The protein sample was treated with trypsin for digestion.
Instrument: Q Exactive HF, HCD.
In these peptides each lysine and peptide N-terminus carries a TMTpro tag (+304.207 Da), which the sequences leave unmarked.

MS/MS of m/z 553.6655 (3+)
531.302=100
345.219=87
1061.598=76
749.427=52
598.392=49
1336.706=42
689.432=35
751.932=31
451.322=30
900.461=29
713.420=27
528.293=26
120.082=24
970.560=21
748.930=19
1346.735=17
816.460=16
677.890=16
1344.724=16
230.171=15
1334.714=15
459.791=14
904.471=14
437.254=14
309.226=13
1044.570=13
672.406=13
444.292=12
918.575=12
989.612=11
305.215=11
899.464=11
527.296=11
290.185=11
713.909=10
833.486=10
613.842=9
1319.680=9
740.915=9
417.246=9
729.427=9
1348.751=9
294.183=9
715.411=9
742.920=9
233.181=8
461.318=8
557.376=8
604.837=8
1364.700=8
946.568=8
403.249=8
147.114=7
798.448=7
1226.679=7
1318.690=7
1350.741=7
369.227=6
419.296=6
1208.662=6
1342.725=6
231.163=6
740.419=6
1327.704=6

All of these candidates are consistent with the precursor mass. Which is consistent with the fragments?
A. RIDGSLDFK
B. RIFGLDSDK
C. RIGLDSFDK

A
b and y ions that find a matching peak: 15 for A, 5 for B and 7 for C.

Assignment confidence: 99%
Fragment annotation:
451.32	y1
598.39	y2
713.42	y3
970.56	y6
461.32	b1
231.16	b1^2+
689.43	b3
345.22	b3^2+
833.49	b5
417.25	b5^2+
946.57	b6
1061.60	b7
531.30	b7^2+
1208.66	b8
604.84	b8^2+
557.38	b2-NH3
672.41	b3-NH3
729.43	b4-NH3
816.46	b5-NH3
1044.57	b7-NH3
918.58	a6
120.08	immonium F
305.22	whole tag